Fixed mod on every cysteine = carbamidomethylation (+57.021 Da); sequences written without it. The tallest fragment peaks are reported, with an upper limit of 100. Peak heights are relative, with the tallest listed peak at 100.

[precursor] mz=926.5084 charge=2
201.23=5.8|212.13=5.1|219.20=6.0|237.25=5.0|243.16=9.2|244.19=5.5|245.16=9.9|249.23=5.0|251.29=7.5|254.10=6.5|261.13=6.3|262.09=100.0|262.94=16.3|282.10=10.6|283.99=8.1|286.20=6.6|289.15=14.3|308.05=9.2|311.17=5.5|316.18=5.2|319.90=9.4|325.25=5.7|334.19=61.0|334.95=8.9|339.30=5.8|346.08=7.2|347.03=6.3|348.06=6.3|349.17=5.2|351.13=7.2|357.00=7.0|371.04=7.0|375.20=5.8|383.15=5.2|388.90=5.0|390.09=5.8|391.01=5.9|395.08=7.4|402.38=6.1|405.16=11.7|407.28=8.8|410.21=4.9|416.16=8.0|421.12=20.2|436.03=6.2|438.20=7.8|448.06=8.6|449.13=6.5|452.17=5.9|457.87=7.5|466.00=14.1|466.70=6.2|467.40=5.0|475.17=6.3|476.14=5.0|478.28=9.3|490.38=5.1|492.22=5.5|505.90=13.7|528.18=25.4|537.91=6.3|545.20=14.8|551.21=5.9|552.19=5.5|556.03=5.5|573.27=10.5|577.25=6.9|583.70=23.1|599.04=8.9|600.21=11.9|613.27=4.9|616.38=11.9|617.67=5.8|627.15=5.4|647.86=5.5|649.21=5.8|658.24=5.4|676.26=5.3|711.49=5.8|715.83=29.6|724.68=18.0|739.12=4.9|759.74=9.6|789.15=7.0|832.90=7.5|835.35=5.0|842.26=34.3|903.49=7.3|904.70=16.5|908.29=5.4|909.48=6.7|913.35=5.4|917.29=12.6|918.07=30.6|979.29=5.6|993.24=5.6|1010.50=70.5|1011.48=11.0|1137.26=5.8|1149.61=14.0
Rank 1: GIYAPAIRPPTVAPGESR (prob. 99%)
PTMs: none
Formula: C83H134N24O24
Mass error: +1.1 ppm
Measured neutral mass: 1851.002 Da
Order not fixed by the main ion series: G1-Y3, P5-A6, P10-V12, G15-E16, S17-R18
What each peak is: 262.09 [y2]; 448.06 [y4]; 545.20 [y5]; 616.38 [y6]; 913.35 [y9]; 1010.50 [y10]; 505.90 [y10^2]; 583.70 [y11^2]; 334.19 [b3]; 405.16 [b4]; 573.27 [b6]; 842.26 [b8]; 245.16 [y2-NH3]; 528.18 [y5-NH3]; 1149.61 [y11-NH3]; 316.18 [b3-H2O]; 917.29 [parent-H2O^2]; 1011.48 [y10 iso1]

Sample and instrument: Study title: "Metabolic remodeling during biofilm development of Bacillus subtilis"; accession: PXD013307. The sample material stems from Bacillus subtilis subsp. subtilis NCIB 3610 = ATCC 6051 = DSM 10. Sample conditions: strain: NCIB 3610; material: pellicle biofilm cells; time: 32 h. The peptides result from digestion with trypsin. These are HCD spectra. Fragments were measured at unit resolution, so match them within 0.5 m/z.